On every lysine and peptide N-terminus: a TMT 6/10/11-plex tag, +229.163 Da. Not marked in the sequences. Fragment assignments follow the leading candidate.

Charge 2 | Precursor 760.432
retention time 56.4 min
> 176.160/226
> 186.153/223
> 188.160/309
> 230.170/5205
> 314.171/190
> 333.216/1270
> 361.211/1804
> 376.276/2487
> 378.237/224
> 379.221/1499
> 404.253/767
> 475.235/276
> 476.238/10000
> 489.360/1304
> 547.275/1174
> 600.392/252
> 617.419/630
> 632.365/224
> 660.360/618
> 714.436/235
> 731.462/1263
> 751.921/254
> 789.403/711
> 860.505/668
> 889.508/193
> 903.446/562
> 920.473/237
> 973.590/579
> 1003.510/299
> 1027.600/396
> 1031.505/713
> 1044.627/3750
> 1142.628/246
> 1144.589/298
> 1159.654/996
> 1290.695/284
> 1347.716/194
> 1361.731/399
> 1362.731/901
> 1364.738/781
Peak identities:
230.170	cleaved tag
314.171	int ALE
333.216	a1
361.211	b1
376.276	y1
476.238	b2
489.360	y2
547.275	b3
600.392	y3-NH3
617.419	y3
632.365	a4
660.360	b4
714.436	y4-NH3
731.462	y4
751.921	p-NH3(2+)
789.403	b5
860.505	y5
903.446	b6
973.590	y6
1003.510	a7
1027.600	y7-NH3
1031.505	b7
1044.627	y7
1142.628	y8-NH3
1144.589	b8
1159.654	y8
Candidate: MDALENQLK (0.99)
Modifications: only the fixed ones; Chemical formula: C60[13C]8H116N14[15N]2O20S; Theoretical neutral mass: 1518.8482 Da; Backbone bonds with an ion: 8 of 8; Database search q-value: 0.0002; Precursor neutral mass: 1518.849 Da; Order not shown by the fragments: none

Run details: Organism: Drosophila melanogaster. Sample conditions: run type: fraction series; strain: w1118; material: thorax (skeletal muscle), male; mixed conditions: age 1 week and 8 weeks; fraction: 15. The digesting enzyme was trypsin. Instrument = Orbitrap Fusion; fragmentation = HCD.